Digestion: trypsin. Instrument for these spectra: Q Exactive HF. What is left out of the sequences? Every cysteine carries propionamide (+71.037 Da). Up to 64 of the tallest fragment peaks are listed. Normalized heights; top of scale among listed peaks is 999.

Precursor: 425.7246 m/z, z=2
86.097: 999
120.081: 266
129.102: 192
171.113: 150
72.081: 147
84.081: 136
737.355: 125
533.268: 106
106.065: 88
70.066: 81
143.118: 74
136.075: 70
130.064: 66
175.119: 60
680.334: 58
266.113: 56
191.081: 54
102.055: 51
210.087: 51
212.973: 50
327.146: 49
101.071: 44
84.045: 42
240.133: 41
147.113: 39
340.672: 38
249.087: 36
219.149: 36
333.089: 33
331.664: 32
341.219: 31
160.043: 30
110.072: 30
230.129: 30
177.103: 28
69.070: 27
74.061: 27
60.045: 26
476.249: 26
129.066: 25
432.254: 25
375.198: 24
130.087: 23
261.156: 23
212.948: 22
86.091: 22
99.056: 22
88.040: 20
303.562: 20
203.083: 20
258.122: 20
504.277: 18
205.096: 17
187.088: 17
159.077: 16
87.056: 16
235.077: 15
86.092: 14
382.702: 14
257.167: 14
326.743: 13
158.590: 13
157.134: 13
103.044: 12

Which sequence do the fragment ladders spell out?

Precursor m/z 425.7246, charge 2+, neutral mass 849.435 Da.

In the y series, reading runs from the C-terminus and begins at water plus a proton (19.018):
y1 147.113: +128.095 = K
y2 261.156: +114.043 = N
y? 533.268: +272.112 = a gap, not read here
y? 680.334: +147.066 = F
y? 737.355: +57.021 = G
MH+ - last y ion: 113.09 = L/I

The b series goes from the N-terminus, and its starting value is a proton (1.007):
b2 171.113: +170.106 = a mass that would fit A + V, or G + L/I
b4 375.198: +204.085 = a mass that would fit F + G
b5 476.249: +101.051 = T
MH+ less water exceeds the last b ion by 356.18, corresponding to a gap, not read here

Between the cleavages of b 375.198 and y 533.268, by the precursor mass: 57.02 = G
Between the cleavages of b 476.249 and y 261.156, by the precursor mass: 114.04 = N

The peptide that matches is IGFGTNNK, with a calculated mass of 849.434 Da. These steps cannot tell L from I.

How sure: confident, 99%
Assigned peaks:
147.113	y(1)
261.156	y(2)
533.268	y(5)
680.334	y(6)
340.672	y(6)++
737.355	y(7)
171.113	b(2)
375.198	b(4)
476.249	b(5)
129.102	y(1)-H2O
130.087	y(1)-NH3
331.664	y(6)-H2O++
143.118	a(2)
159.077	int(GT)
177.103	int(GF-CO)
205.096	int(GF)
74.061	T immonium
84.081	K-NH3 immonium
86.097	L/I immonium
87.056	N immonium
120.081	F immonium